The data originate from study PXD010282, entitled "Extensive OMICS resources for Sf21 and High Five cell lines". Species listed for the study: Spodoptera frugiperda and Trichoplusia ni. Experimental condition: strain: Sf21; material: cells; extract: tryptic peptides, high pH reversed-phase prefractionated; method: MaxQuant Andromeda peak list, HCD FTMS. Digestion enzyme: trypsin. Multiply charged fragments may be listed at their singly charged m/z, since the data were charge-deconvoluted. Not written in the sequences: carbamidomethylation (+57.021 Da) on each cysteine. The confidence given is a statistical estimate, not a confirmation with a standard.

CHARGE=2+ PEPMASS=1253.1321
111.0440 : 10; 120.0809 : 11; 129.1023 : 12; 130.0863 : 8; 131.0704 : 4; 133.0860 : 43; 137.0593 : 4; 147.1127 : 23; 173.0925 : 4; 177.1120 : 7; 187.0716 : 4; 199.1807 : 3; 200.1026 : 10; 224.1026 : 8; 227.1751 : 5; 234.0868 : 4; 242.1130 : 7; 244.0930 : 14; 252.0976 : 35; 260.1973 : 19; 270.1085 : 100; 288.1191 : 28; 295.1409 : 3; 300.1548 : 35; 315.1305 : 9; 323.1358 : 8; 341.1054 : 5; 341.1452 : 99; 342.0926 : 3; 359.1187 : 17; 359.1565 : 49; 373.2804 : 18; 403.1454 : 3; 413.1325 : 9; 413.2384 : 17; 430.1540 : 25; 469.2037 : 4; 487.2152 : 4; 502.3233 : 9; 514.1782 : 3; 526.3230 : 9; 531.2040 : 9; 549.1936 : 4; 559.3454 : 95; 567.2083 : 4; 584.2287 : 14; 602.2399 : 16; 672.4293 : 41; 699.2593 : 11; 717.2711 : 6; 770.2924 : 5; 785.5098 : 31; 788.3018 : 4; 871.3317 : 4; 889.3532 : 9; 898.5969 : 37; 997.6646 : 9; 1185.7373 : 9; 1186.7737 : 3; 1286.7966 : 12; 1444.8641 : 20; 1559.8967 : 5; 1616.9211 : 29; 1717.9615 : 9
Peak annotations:
y1-H2O+	129.1023
y1-NH3+	130.0863
y1+	147.1127
internal TA	173.0925
b2+	187.0716
internal LL-CO	199.1807
internal AQ	200.1026
internal LL	227.1751
internal QD	244.0930
y2+	260.1973
b3-H2O+	270.1085
b3+	288.1191
internal IGE	300.1548
internal AQD	315.1305
b4-H2O+	341.1452
internal QDD	359.1187
b4+	359.1565
y3+	373.2804
internal DDAT	403.1454
internal LIGE	413.2384
internal AQDD	430.1540
b5-H2O+	469.2037
b5+	487.2152
y4+	502.3233
y5+	559.3454
b6-H2O+	584.2287
b6+	602.2399
y6+	672.4293
b7-H2O+	699.2593
b7+	717.2711
b8-H2O+	770.2924
y7+	785.5098
b8+	788.3018
b9+	889.3532
y8+	898.5969
y9+	997.6646
y11+	1185.7373
y12+	1286.7966
y14+	1444.8641
y15+	1559.8967
y16+	1616.9211
y17+	1717.9615
ID: [Formyl]-ASTAQDDATGDGTTSTVLLIGELLK
Confidence: probable
Formula: C105H177N27O43; Theoretical neutral mass: 2504.2494 Da; Precursor error: +0.1 ppm; Share of listed intensity explained: 82%; Cleavages seen: 21 of 24; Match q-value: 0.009; Observed mass: 2504.250 Da; Residues whose order the peaks leave open: A1-S2, G12-T13, S15-T16